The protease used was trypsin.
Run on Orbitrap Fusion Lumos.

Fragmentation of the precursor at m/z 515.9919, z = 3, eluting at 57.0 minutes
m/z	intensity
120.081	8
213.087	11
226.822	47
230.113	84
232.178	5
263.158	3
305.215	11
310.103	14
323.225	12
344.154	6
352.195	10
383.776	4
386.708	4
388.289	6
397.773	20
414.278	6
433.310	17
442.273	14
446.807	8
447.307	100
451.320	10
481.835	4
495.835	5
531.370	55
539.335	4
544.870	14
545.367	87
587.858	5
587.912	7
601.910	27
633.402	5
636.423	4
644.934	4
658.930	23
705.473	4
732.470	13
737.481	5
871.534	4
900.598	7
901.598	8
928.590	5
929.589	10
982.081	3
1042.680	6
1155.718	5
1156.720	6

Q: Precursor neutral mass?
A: In daltons, 1544.954, from (m/z − 1.00728) × 3.

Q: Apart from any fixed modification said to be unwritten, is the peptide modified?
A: Affirmative: a TMTpro tag on the N-terminus and a TMTpro tag on K2.

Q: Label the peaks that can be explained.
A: 230.113 = y2 +PN; 344.154 = y3 +N; 397.773 = b2++ +(+304.21)-GK(+304.21); 447.307 = b3++ +V; 495.835 = b4++ +P; 545.367 = b5++ +V; 601.910 = b6++ +I; 658.930 = b7++ +N; 213.087 = y2-NH3; 305.215 = whole tag

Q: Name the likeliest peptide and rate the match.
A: (+304.21)-GK(+304.21)VPVINPN
Confidence: firm, 99%
Other possibilities: none close

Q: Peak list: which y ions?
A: y2 and y3.

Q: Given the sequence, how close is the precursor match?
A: That is an error of +0.2 ppm, since the calculated m/z is 515.9918.